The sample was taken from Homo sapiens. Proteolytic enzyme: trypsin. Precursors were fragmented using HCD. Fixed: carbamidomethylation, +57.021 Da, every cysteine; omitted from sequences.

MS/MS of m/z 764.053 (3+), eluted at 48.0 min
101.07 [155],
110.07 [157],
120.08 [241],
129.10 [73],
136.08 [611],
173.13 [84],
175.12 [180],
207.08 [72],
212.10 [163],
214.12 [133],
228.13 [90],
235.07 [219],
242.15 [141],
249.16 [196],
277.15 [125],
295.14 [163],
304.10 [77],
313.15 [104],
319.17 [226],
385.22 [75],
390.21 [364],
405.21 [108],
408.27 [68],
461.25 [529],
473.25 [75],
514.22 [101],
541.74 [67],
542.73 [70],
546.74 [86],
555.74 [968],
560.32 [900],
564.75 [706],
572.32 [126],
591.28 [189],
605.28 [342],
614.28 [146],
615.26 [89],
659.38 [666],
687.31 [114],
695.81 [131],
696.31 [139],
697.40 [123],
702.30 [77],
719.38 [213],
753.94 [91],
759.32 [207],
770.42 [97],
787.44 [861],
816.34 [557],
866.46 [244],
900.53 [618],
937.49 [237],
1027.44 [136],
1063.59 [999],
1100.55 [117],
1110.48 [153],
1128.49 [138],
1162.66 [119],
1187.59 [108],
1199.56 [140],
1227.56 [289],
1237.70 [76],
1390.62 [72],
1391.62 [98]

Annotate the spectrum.
* 175.12 = y1 +R
* 319.17 = y3 +GS
* 390.21 = y4 +A
* 461.25 = y5 +A
* 560.32 = y6 +V
* 659.38 = y7 +V
* 787.44 = y8 +Q
* 900.53 = y9 +L
* 1063.59 = y10 +Y
* 1162.66 = y11 +V
* 615.26 = b6
* 702.30 = b7 +S
* 759.32 = b8 +G
* 816.34 = b9 +G
* 1027.44 = b11 +PN
* 514.22 = b11++
* 1128.49 = b12 +T
* 564.75 = b12++
* 1227.56 = b13 +V
* 614.28 = b13++
* 1390.62 = b14 +Y
* 695.81 = b14++
* 770.42 = y8-NH3
* 385.22 = y8-H2O++
* 1110.48 = b12-H2O
* 555.74 = b12-H2O++
* 605.28 = b13-H2O++
* 1199.56 = a13
* 212.10 = PN internal
* 228.13 = QV internal
* 242.15 = LQ internal
* 249.16 = YL-CO internal
* 277.15 = YL internal
* 295.14 = PNT-H2O internal
* 313.15 = PNT internal
* 405.21 = YLQ internal
* 101.07 = imm(Q)
* 136.08 = imm(Y)
* 696.31 = b14++ 13C
* 1391.62 = b14 13C

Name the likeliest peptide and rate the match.
RGPSGCSGGPNTVYLQVVAAGSR
Reliability: very high

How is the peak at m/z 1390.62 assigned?
m/z 1390.62 is due to b14, that is, the first 14 residues (RGPSGCSGGPNTVY), charge 1+.

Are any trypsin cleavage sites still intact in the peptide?
Yes; the enzyme missed 1, after R1.

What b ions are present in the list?
b6, b7, b8, b9, b11, b12, b13 and b14.

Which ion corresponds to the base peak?
The ion observed at m/z 1063.59 is y10. It represents the last 10 residues (YLQVVAAGSR), charge 1+.